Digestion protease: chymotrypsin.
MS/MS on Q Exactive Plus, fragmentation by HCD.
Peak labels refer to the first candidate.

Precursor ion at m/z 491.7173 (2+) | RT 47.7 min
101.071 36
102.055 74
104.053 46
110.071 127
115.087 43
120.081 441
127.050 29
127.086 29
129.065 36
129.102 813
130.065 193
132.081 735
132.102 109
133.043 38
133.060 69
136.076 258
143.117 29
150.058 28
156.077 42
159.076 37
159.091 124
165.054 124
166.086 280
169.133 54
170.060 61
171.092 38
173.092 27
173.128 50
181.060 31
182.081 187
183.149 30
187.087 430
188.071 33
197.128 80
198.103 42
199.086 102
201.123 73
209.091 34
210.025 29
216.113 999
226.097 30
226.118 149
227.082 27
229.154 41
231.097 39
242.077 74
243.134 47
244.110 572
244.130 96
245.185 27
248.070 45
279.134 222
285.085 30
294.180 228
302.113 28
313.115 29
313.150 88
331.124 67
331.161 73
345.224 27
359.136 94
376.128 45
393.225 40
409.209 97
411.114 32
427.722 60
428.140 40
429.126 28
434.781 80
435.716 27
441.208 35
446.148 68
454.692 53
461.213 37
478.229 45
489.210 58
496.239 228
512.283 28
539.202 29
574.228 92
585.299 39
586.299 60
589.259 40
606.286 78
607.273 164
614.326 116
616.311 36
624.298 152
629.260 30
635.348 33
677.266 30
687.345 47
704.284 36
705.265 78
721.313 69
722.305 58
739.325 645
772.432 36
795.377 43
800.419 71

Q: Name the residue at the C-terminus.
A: That is phenylalanine (F).

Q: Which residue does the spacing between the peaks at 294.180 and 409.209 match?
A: Gap of 115.029 observed, consistent with residue mass 115.027 for aspartate (D).

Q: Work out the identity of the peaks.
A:
101.071  Imm-Q
120.081  Imm-F
159.091  Imm-W
166.086  y1
216.113  a2
226.097  b2-H2O
244.110  b2
244.130  DK internal
294.180  y2
302.113  WD internal
313.115  DQS-H2O internal
313.150  SDK-H2O internal
331.124  DQS internal
331.161  SDK internal
359.136  b3
409.209  y3
446.148  DQSD internal
454.692  y7-NH3 2+
478.229  y4-H2O
496.239  y4
574.228  b5
606.286  y5-H2O
607.273  y5-NH3
624.298  y5
721.313  y6-H2O
722.305  y6-NH3
739.325  y6

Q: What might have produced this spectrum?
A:
1) GWDQSDKF, 99%

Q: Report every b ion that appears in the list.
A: b2, b3 and b5.